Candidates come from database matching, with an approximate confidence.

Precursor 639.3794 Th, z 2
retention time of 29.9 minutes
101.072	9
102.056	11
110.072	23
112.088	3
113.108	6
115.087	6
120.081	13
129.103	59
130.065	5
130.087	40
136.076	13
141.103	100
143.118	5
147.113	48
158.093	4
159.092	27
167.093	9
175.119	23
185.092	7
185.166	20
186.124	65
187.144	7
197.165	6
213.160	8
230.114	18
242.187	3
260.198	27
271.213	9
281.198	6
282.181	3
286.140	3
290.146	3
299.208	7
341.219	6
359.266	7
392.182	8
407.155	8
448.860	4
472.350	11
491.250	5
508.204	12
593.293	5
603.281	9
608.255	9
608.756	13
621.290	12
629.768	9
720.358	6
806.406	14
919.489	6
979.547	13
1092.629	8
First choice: [Carbamidomethyl]-KLTQYDLVIK
Confidence in the match: 50%
Runners-up: K[Carbamidomethyl]LTQYDLVIK, probability 40%
Protein match: Inter-alpha-trypsin inhibitor heavy chain H1 (ITIH1, A0A9L0S1S1); Position in protein: 170-179; Taxon: Equus caballus; Precursor neutral mass: 1276.744 Da
Peak labels (best match): [(101.07, "immonium Q"), (129.10, "y1-H2O"), (130.09, "y1-NH3"), (136.08, "immonium Y"), (147.11, "y1"), (186.12, "b1"), (242.19, "y2-H2O"), (260.20, "y2"), (271.21, "a2"), (281.20, "b2-H2O"), (282.18, "b2-NH3"), (299.21, "b2"), (359.27, "y3"), (392.18, "YDL internal"), (407.16, "QYD internal"), (472.35, "y4"), (491.25, "YDLV internal"), (508.20, "TQYD internal"), (806.41, "b6"), (919.49, "b7"), (979.55, "y8"), (1092.63, "y9")]

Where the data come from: Organism of origin: Equus caballus. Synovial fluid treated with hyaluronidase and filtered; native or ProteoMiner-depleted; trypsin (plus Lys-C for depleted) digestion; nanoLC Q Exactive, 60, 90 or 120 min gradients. Digestion of the proteins employed trypsin. The mass spectrometer was Q Exactive.